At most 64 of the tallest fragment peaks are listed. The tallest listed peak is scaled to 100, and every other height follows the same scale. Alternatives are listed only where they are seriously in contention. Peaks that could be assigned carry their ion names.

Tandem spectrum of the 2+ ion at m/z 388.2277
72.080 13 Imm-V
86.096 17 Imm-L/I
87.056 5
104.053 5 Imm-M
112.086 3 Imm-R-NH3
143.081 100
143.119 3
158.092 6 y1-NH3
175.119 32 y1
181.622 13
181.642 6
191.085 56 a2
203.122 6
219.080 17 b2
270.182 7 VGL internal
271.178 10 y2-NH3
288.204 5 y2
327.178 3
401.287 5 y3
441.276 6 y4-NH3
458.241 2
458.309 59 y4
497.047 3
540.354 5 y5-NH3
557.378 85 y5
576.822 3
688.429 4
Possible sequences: {"SMVGLLR": "very high, 99%"}
PTMs: none; Theoretical neutral mass: 774.4422 Da; Share of listed intensity explained: 69%; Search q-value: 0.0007; Observed mass: 774.441 Da; Cleavage: one end was not made by the enzyme; Residues whose order the peaks leave open: S1-M2

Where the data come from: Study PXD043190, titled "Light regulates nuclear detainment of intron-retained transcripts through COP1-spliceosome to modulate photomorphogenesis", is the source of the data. Taxonomy: Arabidopsis thaliana. Cleaved with trypsin. Instrument and fragmentation method: Orbitrap Fusion, HCD.